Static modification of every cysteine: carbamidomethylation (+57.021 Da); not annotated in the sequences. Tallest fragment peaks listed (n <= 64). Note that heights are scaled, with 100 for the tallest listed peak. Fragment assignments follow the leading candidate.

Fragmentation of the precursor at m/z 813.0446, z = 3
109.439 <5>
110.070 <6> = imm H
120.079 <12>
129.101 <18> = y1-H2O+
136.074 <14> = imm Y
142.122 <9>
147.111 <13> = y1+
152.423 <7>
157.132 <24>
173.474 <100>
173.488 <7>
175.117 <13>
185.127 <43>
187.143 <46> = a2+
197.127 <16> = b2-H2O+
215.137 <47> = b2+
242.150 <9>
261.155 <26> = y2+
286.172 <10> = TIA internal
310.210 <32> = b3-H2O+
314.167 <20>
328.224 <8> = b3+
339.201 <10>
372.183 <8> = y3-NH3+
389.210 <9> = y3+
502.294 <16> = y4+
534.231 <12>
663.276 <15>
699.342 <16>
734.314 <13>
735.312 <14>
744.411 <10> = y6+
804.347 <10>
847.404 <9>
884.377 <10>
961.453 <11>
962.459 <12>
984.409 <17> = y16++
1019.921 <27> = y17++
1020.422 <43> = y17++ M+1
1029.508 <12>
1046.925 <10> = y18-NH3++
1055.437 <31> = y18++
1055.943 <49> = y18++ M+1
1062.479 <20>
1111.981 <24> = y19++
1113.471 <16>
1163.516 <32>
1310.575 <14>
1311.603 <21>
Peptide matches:
* LTIAASDQDHCGCYTLELQNK (0.90)
Theoretical neutral mass: 2436.1050 Da; Mass error: +2.9 ppm; Intensity explained: 49%; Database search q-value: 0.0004; Precursor neutral mass: 2436.112 Da
Likely co-fragmented peptide: IAEFTTNLAEEEEK, charge 2, m/z 812.39; its peaks: 185.127 [b2+], 314.167 [b3+], 663.276 [y5+], 734.314 [y6+], 1062.479 [y9+]

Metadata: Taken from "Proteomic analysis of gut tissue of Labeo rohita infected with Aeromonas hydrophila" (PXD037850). The sample was sourced from Labeo rohita. The digest was prepared with trypsin. Instrument = Orbitrap Fusion; fragmentation = HCD.